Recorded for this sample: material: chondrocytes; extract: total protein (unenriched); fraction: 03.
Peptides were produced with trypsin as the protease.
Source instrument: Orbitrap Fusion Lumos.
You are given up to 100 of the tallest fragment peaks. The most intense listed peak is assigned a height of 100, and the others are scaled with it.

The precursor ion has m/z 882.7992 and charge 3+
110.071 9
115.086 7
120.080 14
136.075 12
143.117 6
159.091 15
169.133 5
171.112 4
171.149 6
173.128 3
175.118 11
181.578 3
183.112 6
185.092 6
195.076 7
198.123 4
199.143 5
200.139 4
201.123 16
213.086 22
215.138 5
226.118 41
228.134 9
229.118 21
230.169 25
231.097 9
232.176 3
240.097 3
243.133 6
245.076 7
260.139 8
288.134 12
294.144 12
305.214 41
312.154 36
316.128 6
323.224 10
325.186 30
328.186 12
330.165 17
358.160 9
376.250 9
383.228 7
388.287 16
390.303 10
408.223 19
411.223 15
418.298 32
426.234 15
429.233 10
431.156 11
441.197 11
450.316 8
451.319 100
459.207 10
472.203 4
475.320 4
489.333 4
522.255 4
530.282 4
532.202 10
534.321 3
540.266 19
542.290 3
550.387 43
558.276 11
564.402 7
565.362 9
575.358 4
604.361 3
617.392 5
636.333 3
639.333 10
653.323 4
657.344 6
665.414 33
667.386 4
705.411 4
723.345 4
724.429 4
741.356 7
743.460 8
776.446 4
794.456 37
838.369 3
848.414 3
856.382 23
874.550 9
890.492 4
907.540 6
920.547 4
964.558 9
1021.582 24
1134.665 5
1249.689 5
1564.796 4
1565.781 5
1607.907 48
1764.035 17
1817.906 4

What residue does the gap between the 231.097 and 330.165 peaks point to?
It works out to 99.068, which fits valine (V) (residue mass 99.068).

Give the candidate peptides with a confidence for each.
ETVVEVPQVTWEDIGGLEDVK[TMTpro] (prob. 99%)

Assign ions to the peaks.
mz,ion
159.091,Imm-W
213.086,b2-18
228.134,internal IGG
231.097,b2
305.214,tag ion
312.154,b3-18
325.186,internal VPQ
328.186,internal VVE
330.165,b3
358.160,internal EDI
411.223,b4-18
426.234,internal PQVT
429.233,b4
431.156,internal WED
451.319,y1
530.282,a5
532.202,internal TWED
540.266,b5-18
550.387,y2
558.276,b5
639.333,b6-18
657.344,b6
665.414,y3
741.356,internal PQVTWE
776.446,y4-18
794.456,y4
907.540,y5
964.558,y6
1021.582,y7
1134.665,y8
1249.689,y9

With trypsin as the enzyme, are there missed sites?
No, none.

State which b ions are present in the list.
b2, b3, b4, b5 and b6.

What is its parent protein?
Transitional endoplasmic reticulum ATPase (Vcp, Q01853), residues 466 to 486.

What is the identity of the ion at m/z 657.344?
The identity of the m/z 657.344 peak is b6: the first 6 residues (ETVVEV), charge 1+.